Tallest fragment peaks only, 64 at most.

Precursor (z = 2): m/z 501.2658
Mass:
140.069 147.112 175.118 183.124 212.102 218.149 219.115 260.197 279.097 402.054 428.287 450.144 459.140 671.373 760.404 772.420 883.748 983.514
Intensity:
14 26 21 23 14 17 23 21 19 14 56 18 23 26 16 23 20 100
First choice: QTTDQPLAK (99%)
Modifications: none | Error: -1.9 ppm | Cleavages seen: 5 of 8 | Source protein: Mucosa-associated lymphoid tissue lymphoma translocation protein 1 (MALT1, Q9UDY8) | Position in protein: 333-341 | Organism: Homo sapiens
Peak annotations:
147.112 → y1
212.102 → b2-H2O
218.149 → y2
428.287 → y4
671.373 → y6
772.420 → y7

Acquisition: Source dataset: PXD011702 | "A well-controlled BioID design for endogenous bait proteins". The analysed material came from Homo sapiens. HCT116 cells, doxorubicin 1 µM and biotin 50 µM for 24 h, RIPA lysis, streptavidin bead enrichment of biotinylated proteins, on-bead trypsin digestion, label-free LC-MS/MS on Q Exactive (HCD). The sample: strain: HCT116; material: cells; treatment: doxorubicin and biotin; dose: doxorubicin 1 µM; biotin 50 µM; time: 24 h; medium: McCoy's 5A with dialyzed FBS; extract: streptavidin enrichment of biotinylated proteins. Proteolytic enzyme: trypsin. The instrument used was Q Exactive. These are deconvoluted peaks, so an ion of higher charge, the precursor included, can appear at its 1+ m/z.